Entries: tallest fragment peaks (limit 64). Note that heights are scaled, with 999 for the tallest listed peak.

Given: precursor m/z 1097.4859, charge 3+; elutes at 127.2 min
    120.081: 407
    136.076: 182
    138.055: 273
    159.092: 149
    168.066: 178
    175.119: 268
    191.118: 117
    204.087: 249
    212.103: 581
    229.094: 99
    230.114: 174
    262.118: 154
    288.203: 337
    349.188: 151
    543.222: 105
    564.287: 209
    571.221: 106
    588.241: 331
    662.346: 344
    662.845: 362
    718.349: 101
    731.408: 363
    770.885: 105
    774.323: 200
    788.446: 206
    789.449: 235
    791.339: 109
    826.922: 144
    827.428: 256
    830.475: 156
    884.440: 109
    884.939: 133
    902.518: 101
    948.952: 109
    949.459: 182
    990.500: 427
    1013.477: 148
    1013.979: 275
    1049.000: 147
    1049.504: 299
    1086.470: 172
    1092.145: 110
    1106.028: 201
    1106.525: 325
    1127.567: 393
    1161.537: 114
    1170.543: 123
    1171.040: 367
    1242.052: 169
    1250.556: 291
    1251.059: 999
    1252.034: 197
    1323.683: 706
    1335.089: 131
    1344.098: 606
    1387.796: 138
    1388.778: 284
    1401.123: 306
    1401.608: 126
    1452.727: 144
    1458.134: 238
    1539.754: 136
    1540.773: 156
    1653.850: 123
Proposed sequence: ASAFNNWC[Carbamidomethyl]ENAEEDLSEPVHC[Carbamidomethyl]VSLNEIR - very strong, 99%
Mods: carbamidomethylation on C8 and carbamidomethylation on C21
Theoretical neutral mass: 3289.4404 Da
Precursor error: -1.4 ppm
Bonds covered: 18 of 27
Observed mass: 3289.436 Da
Residues whose order the peaks leave open: A1-A3, F4-W7, P18-V19, S23-E26
Identified fragments:
  120.081 immonium F
  159.092 immonium W
  175.119 y(1)
  212.103 b(3)-18
  229.094 internal-NN
  230.114 b(3)
  262.118 internal-FN
  288.203 y(2)
  564.287 y(9)^2
  588.241 b(6)-17
  662.346 y(11)^2
  662.845 y(11)^2 isotope
  718.349 y(12)-17^2
  731.408 y(6)
  774.323 b(7)-17
  791.339 b(7)
  826.922 y(14)^2
  827.428 y(14)^2 isotope
  830.475 y(7)
  884.440 y(15)^2
  884.939 y(15)^2 isotope
  948.952 y(16)^2
  949.459 y(16)^2 isotope
  990.500 y(8)
  1013.477 y(17)^2
  1013.979 y(17)^2 isotope
  1049.000 y(18)^2
  1049.504 y(18)^2 isotope
  1106.028 y(19)^2
  1106.525 y(19)^2 isotope
  1127.567 y(9)
  1161.537 y(20)-18^2
  1170.543 y(20)^2
  1242.052 y(21)-17^2
  1250.556 y(21)^2
  1323.683 y(11)
  1335.089 y(22)-17^2
  1452.727 y(12)
  1539.754 y(13)

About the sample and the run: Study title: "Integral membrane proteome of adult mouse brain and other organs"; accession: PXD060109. The sample was prepared from Mus musculus. The sample: genotype: wild type; material: spleen; extract: integral membrane fraction (carbonate-extracted); time: adult. Digestion of the proteins employed trypsin.